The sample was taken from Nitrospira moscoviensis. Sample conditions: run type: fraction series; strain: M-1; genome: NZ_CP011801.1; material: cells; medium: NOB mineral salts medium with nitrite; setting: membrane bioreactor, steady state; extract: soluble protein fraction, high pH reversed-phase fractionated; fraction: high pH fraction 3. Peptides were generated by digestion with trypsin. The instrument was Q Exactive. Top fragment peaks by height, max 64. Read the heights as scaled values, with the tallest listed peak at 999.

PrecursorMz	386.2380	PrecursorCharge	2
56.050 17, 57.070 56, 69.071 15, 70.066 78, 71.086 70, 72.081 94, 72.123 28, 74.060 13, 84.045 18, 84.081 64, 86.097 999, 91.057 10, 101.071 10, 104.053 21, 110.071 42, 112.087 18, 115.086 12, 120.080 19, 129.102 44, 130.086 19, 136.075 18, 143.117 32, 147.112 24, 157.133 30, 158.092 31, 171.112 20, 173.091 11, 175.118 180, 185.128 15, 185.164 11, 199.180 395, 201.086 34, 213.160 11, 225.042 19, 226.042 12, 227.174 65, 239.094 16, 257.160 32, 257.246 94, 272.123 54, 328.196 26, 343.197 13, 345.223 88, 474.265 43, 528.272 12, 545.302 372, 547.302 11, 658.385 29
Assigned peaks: 86.097 = imm(L/I), 199.180 = a2, 545.302 = y5, 175.118 = y1, 72.081 = imm(V), 345.223 = y3, 227.174 = b2, 272.123 = int. AEA, 474.265 = y4, 201.086 = int. AE, 143.117 = int. AV-CO, 257.160 = y2-NH3, 158.092 = y1-NH3, 157.133 = int. IA-CO, 658.385 = y6, 328.196 = y3-NH3, 171.112 = int. AV, 84.045 = imm(E-H2O), 112.087 = imm(R-NH3), 185.128 = int. IA, 528.272 = y5-NH3, 173.091 = int. AE-CO
Putative IDs: {"LIAEAVR": "high"}
Modified residues: none
Precursor mass error: -4.6 ppm
Bond coverage: 5 of 6
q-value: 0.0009
Species: Nitrospira moscoviensis
Observed mass: 770.461 Da